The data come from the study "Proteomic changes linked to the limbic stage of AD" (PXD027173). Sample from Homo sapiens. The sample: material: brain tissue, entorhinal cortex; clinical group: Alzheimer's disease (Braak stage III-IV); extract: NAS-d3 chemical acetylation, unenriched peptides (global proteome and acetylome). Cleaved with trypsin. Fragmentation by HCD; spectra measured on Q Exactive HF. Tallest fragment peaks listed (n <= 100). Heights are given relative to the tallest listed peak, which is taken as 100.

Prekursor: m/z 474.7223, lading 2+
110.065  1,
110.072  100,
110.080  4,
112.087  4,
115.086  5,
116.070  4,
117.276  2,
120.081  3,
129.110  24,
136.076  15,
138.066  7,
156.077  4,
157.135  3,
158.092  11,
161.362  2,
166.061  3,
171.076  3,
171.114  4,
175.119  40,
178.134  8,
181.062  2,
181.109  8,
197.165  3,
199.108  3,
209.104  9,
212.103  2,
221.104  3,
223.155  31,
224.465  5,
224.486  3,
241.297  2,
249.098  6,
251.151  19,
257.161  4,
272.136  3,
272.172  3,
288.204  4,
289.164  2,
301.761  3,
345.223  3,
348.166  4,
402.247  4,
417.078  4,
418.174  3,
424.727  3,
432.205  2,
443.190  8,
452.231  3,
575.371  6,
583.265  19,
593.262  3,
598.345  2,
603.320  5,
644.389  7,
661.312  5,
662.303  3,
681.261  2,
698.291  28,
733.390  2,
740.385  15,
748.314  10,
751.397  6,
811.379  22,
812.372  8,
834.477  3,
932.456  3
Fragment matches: Imm-H at 110.07, Imm-R-17 at 112.09, Imm-Y at 136.08, y(1)-17 at 158.09, y(1) at 175.12, a(2) at 223.16, b(2) at 251.15, y(2)-17 at 272.14, y(2) at 289.16, b(3)-18 at 348.17, y(3) at 452.23, y(4) at 583.27, y(5)-17 at 681.26, y(5) at 698.29, y(6) at 811.38
Interpretation: HLDMYNR
Estimated confidence: high, 99%
Mods: none; Chemical formula: C40H61N13O12S; Monoisotopic mass: 947.4283 Da; Mass error: +1.8 ppm; Explained intensity: 56%; Termini: one end was not made by the enzyme; Order taken from the database: none